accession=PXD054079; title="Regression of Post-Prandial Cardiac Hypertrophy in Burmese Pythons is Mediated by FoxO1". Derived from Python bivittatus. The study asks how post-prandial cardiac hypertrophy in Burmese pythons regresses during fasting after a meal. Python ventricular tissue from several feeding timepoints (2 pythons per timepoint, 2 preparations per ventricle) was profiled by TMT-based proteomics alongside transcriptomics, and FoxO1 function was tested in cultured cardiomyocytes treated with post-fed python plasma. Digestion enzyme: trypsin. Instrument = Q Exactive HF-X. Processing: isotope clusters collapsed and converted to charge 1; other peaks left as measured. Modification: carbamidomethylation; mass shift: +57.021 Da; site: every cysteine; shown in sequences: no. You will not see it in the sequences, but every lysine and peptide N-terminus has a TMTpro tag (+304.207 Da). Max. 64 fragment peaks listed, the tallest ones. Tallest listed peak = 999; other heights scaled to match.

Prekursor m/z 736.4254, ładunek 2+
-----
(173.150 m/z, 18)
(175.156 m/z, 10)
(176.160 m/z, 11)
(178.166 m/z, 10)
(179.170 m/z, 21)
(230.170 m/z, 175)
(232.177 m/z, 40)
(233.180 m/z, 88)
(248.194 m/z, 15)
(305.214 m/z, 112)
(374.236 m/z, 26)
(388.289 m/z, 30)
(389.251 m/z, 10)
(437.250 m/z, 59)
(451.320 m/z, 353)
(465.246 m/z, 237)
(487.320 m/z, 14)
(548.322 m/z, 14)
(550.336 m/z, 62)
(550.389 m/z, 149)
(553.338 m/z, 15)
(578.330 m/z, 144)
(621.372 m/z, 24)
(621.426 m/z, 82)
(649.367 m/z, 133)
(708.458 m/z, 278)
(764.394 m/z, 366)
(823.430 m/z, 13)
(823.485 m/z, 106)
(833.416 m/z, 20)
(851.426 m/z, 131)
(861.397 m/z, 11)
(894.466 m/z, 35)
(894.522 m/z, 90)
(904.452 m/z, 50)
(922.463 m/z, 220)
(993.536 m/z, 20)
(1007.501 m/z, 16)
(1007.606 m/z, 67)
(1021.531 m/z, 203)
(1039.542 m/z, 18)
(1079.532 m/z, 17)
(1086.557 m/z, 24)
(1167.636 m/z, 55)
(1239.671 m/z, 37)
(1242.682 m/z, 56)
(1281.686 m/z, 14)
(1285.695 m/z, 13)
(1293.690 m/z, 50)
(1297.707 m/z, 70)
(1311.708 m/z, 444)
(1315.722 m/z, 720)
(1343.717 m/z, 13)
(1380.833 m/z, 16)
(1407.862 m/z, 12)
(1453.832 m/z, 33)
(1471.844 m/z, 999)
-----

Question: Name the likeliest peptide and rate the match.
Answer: CLADSAVK
Certainty: confident, 99%
Runners-up: none

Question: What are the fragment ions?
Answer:
y1 +K 451.320
y2 +V 550.389
y3 +A 621.426
y4 +S 708.458
y5 +D 823.485
y6 +A 894.522
y7 +L 1007.606
b1 +C 465.246
b2 +L 578.330
b3 +A 649.367
b4 +D 764.394
b5 +S 851.426
b6 +A 922.463
b7 +V 1021.531
b5-H2O 833.416
b6-H2O 904.452
a1 437.250
a2 550.336
a3 621.372
a5 823.430
a6 894.466
a7 993.536
prec 1471.844
whole tag 305.214

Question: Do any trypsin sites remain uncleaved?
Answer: No site was missed.

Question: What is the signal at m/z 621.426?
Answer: The identity of the m/z 621.426 peak is y3: the last 3 residues (AVK), charge 1+.

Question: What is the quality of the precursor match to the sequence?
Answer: Error +0.1 ppm vs. calculated m/z 736.4253.